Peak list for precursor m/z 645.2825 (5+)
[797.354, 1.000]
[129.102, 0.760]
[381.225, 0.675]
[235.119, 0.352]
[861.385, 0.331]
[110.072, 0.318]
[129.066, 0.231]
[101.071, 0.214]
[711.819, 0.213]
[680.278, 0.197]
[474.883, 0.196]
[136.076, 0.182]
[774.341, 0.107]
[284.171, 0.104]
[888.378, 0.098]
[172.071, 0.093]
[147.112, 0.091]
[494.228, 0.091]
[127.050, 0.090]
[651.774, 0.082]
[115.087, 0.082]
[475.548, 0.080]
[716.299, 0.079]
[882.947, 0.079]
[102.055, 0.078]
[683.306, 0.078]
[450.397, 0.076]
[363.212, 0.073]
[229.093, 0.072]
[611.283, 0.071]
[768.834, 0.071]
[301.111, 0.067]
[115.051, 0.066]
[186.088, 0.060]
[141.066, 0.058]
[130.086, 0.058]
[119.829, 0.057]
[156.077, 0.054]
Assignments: 147.11 (y1 +K); 284.17 (y2 +H); 381.23 (y3 +P); 611.28 (y5 +DD); 774.34 (y6 +Y); 888.38 (y7 +N); 651.77 (y13++); 680.28 (y14++ +G); 683.31 (b15++); 711.82 (b16++ +G); 474.88 (b16+++); 768.83 (b18++ +GG); 797.35 (b19++ +G); 861.39 (b21++ +AG); 129.10 (y1-H2O); 130.09 (y1-NH3); 363.21 (y3-H2O); 115.05 (internal GG); 129.07 (internal AG); 172.07 (internal GGG); 186.09 (internal NA); 229.09 (internal GGGG); 235.12 (internal PH); 101.07 (Q immonium); 102.06 (E immonium); 110.07 (H immonium); 136.08 (Y immonium)
Likeliest peptide: LKTDNAGDQHGGGGGGGGGAGAAGGGGGGENYDDPHK
Chance of being right: 90%
Precursor error: +0.6 ppm
Bonds covered: 13 of 36
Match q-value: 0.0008
From protein: Heterogeneous nuclear ribonucleoprotein L (HNRNPL, P14866)
Location: 61-97
Observed mass: 3221.376 Da
Residues the ladder does not order: L1-G15, A20-G21, G25-E30

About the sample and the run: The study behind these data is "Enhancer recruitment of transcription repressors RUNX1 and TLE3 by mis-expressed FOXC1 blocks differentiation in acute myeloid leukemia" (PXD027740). The sample comes from Homo sapiens. Recorded for this sample: strain: Fujioka; material: cultured cells, crosslinked nuclear lysate; clinical group: acute myeloid leukemia; treatment: FOXC1 antibody pull-down; extract: RIME immunoprecipitate. The proteins were cleaved with trypsin. Acquisition details: instrument Q Exactive, fragmentation HCD.